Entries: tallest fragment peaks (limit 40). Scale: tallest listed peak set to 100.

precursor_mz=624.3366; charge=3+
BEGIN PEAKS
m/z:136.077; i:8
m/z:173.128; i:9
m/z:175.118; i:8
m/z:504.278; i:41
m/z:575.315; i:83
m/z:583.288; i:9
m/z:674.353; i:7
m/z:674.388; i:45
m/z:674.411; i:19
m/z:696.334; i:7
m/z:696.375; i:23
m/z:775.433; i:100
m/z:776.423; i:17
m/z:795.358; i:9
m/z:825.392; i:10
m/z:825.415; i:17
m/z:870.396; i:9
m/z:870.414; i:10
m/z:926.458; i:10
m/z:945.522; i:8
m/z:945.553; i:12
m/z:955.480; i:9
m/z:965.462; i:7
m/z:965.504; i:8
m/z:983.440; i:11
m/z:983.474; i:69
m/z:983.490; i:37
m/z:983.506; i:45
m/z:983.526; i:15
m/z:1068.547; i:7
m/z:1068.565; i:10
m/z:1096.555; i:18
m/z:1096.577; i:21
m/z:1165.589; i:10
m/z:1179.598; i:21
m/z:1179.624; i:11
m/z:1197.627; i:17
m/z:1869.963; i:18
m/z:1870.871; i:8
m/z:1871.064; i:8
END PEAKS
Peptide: IPRDVDETGITVASLER 99%
Modified residues: none; Error: +4.5 ppm; Matched intensity: 61%; Backbone bonds with an ion: 9 of 16; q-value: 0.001; From protein: Zinc finger CCCH domain-containing protein 15 (ZC3H15, Q8WU90); Organism: Homo sapiens; Precursor neutral mass: 1869.988 Da
Peak identities: 175.12 (y1); 504.28 (y4); 575.32 (y5); 583.29 (internal PRDVD); 674.39 (y6); 696.38 (b6); 775.43 (y7); 825.42 (b7); 926.46 (b8); 945.52 (y9); 955.48 (a9); 965.46 (b9-H2O); 983.47 (b9); 1068.57 (a10); 1096.56 (b10); 1179.60 (b11-H2O); 1197.63 (b11)

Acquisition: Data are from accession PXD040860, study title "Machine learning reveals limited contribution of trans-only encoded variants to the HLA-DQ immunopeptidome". The sample originates from Homo sapiens. Recorded for this sample: run type: fraction series; strain: IHW09090; material: HLA-homozygous B lymphoblastoid cells; medium: RPMI with 15% fetal bovine serum and sodium pyruvate; extract: HLA-DQ-bound peptides (SPVL3 antibody affinity eluate); fraction: RP-HPLC fraction 21. The samples were not digested with a protease. MS used: TripleTOF 5600.